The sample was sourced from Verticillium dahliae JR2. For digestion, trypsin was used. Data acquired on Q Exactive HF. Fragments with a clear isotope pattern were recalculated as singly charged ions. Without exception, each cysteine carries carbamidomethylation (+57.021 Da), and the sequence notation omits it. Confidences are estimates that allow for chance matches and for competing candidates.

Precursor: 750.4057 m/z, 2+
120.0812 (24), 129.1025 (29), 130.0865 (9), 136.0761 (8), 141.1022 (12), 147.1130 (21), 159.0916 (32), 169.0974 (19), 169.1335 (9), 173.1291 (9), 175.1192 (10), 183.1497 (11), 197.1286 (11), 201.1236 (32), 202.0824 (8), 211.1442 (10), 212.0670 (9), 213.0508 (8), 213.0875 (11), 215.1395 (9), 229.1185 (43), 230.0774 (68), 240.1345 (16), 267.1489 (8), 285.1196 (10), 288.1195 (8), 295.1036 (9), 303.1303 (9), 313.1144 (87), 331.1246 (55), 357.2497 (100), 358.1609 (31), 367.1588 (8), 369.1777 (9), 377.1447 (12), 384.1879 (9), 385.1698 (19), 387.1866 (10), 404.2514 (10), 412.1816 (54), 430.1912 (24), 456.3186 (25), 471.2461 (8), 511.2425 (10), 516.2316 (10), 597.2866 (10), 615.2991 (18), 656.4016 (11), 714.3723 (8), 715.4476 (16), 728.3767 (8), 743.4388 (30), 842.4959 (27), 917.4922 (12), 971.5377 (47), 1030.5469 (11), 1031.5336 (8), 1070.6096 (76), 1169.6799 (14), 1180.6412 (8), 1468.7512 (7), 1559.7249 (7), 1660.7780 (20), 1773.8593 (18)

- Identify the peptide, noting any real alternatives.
  DNTVVEVSAEVPIK [90%]

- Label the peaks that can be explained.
  y1-H2O 129.1025, y1-NH3 130.0865, y1 147.1130, int VP-CO 169.1335, int TV-CO 173.1291, int PI-CO 183.1497, int VP 197.1286, int TV 201.1236, a2 202.0824, int PI 211.1442, b2-H2O 212.0670, b2-NH3 213.0508, int VE 229.1185, b2 230.0774, int SAE 288.1195, a3 303.1303, b3-H2O 313.1144, b3 331.1246, y3 357.2497, int EVSA 387.1866, b4-H2O 412.1816, b4 430.1912, y4 456.3186, y6 656.4016, y8 842.4959, y9 971.5377, y10 1070.6096, y11 1169.6799

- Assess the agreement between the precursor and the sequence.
  The mass error is +6.0 ppm, as the calculated m/z is 750.4012.